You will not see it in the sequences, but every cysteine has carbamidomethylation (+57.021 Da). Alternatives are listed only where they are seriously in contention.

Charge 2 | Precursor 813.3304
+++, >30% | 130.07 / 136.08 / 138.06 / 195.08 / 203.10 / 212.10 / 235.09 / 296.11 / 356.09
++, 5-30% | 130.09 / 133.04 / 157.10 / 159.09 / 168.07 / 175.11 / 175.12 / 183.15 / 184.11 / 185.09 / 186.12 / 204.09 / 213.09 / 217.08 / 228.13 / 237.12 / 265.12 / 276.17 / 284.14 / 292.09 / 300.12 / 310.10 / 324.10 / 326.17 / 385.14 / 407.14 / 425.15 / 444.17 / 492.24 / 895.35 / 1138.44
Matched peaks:
133.04	immonium C(cam)
136.08	immonium Y
159.09	immonium W
184.11	a_2
195.08	b_2-NH3
212.10	b_2
217.08	y_2-H2O
235.09	y_2
310.10	b_3-NH3
385.14	int(PDGD)
407.14	int(CYT-H2O)
425.15	int(CYT)
444.17	int(PWC)
Best hit: NPDGDKGPWCYTTD - 0.50
Observed mass: 1624.646 Da

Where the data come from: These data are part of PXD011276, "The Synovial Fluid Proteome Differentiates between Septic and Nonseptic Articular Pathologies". The specimen is from Equus caballus. Conditions of this sample: material: synovial fluid; health: osteochondrosis; extract: ProteoMiner low-abundance protein enrichment, on-bead tryptic digest. Proteins were subjected to digestion with trypsin. Analysis was carried out on Q Exactive.